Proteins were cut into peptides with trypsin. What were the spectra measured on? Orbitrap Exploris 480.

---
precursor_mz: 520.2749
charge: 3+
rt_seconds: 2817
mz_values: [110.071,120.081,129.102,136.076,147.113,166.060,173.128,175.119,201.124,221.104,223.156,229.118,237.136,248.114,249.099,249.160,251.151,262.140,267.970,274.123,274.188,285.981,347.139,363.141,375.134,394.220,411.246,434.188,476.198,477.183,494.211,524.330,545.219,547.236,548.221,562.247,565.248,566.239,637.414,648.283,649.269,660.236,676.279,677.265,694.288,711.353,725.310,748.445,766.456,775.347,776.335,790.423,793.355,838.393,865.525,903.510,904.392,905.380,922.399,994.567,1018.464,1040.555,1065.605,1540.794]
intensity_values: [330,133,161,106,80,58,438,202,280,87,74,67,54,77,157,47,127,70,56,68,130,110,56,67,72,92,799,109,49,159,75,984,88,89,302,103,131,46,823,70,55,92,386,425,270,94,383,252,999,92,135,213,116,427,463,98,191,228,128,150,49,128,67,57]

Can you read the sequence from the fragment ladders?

Precursor m/z 520.2749, charge 3+, neutral mass 1557.803 Da.

The y ladder begins at 19.018 (water plus a proton) and is read from the C-terminus:
y1 175.119: +156.101 = R
y2 274.188: +99.069 = V
y3 411.246: +137.058 = H
y4 524.330: +113.084 = L/I
y5 637.414: +113.084 = L/I
y6 766.456: +129.042 = E
y7 865.525: +99.069 = V
y8 994.567: +129.042 = E
y9 1065.605: +71.038 = A
From the last y ion to the whole peptide (MH+): 493.21 = a stretch of undetermined residues

b series, N-terminal residue first, counted from a proton (1.007):
b? 494.211: +493.204 = a stretch of undetermined residues
b? 565.248: +71.037 = A
b? 694.288: +129.040 = E
b? 793.355: +99.067 = V
b? 922.399: +129.044 = E

The steps fix <493.204>AEVELLHVR, where a mass stands for residues that they leave open. Mass does not tell L from I, so L stands for either.

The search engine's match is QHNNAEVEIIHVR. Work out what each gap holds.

493.204 = QHNN (calculated 493.203)
Whole peptide: calculated 1557.801 Da, measured 1557.803.

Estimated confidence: 99%
Matched peaks:
110.071: imm(H)
175.119: y_1
201.124: int. EV-CO
223.156: int. IH-CO
229.118: int. EV
237.136: int. HV
248.114: b_2-H2O
249.099: b_2-NH3
251.151: int. IH
274.123: b_5-H2O 2+
274.188: y_2
363.141: b_3-NH3
394.220: y_3-NH3
411.246: y_3
476.198: b_4-H2O
477.183: b_4-NH3
494.211: b_4
524.330: y_4
547.236: b_5-H2O
548.221: b_5-NH3
565.248: b_5
637.414: y_5
676.279: b_6-H2O
677.265: b_6-NH3
694.288: b_6
748.445: y_6-H2O
766.456: y_6
775.347: b_7-H2O
776.335: b_7-NH3
793.355: b_7
865.525: y_7
904.392: b_8-H2O
905.380: b_8-NH3
922.399: b_8
994.567: y_8
1018.464: b_9-NH3
1065.605: y_9